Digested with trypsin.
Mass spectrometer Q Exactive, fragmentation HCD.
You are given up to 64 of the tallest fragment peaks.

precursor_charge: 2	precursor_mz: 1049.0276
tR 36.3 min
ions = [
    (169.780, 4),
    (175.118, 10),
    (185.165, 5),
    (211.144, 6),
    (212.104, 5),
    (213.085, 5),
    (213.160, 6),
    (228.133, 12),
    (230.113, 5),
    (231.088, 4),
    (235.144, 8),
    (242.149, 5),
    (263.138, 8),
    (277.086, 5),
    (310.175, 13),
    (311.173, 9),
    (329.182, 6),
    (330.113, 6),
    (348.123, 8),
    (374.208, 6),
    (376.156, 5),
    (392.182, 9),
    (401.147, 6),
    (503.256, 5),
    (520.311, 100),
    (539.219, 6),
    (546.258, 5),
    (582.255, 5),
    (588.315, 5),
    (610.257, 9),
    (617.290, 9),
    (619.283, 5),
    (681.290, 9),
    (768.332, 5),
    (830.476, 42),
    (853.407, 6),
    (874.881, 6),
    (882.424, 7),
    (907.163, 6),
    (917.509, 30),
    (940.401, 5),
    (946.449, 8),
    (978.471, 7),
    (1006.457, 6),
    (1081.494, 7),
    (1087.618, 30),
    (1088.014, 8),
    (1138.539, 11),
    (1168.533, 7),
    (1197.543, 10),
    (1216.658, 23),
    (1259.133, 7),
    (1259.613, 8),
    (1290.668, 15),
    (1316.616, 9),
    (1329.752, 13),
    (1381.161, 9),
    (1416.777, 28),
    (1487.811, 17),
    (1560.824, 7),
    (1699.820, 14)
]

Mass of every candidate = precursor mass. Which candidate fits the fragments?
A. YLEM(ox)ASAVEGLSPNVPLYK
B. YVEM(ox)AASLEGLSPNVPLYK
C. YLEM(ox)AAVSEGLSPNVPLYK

It's B: YVEM(ox)AASLEGLSPNVPLYK. b and y ions with a match: 6 for A, 15 for B and 6 for C.

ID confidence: 0.99
Fragment matches: int. PL (211.144); int. PN (212.104); int. AAS (230.113); a2 (235.144); b2 (263.138); int. EM(ox) (277.086); y2 (310.175); int. PNV (311.173); int. EM(ox)A-H2O (330.113); int. EM(ox)A (348.123); int. PLY (374.208); int. VEM(ox) (376.156); b3 (392.182); y4 (520.311); b4 (539.219); b5-CH4SO (546.258); b5 (610.257); b6-CH4SO (617.290); b6 (681.290); b7 (768.332); y7 (830.476); y8 (917.509); b9-CH4SO (946.449); y10 (1087.618); y11 (1216.658); y12 (1329.752); y13 (1416.777); y14 (1487.811)